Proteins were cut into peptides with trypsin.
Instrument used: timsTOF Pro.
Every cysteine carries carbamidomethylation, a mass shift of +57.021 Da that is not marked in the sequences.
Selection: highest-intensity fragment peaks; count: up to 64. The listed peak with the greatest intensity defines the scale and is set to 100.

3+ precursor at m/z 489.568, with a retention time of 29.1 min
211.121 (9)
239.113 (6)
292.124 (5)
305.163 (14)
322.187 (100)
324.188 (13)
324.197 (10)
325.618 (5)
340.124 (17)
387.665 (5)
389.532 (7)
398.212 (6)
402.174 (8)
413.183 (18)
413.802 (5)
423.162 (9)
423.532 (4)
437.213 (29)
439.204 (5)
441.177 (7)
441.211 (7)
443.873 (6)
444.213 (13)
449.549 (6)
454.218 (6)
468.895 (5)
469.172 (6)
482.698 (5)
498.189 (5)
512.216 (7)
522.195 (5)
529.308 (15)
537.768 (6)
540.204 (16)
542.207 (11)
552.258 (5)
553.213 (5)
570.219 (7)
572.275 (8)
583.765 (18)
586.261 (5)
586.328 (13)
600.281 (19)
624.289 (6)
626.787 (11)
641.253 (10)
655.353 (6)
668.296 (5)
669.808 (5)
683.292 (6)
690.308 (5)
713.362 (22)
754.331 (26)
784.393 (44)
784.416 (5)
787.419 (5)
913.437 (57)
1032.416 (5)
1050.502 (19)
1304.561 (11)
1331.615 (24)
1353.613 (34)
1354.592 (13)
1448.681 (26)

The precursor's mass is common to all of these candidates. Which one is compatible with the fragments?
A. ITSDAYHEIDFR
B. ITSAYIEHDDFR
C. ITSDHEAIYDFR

C, namely ITSDHEAIYDFR. Ion matches (b and y): 5 for A, 4 for B and 11 for C.

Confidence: firm
Ions assigned:
- y4-NH3²⁺, 292.124
- y2-NH3, 305.163
- y2, 322.187
- int(SDH), 340.124
- y3, 437.213
- y4, 600.281
- y10²⁺, 626.787
- y11-H2O²⁺, 668.296
- b6, 683.292
- y5, 713.362
- b7, 754.331
- y6, 784.393
- y7, 913.437
- y8, 1050.502
- y11, 1353.613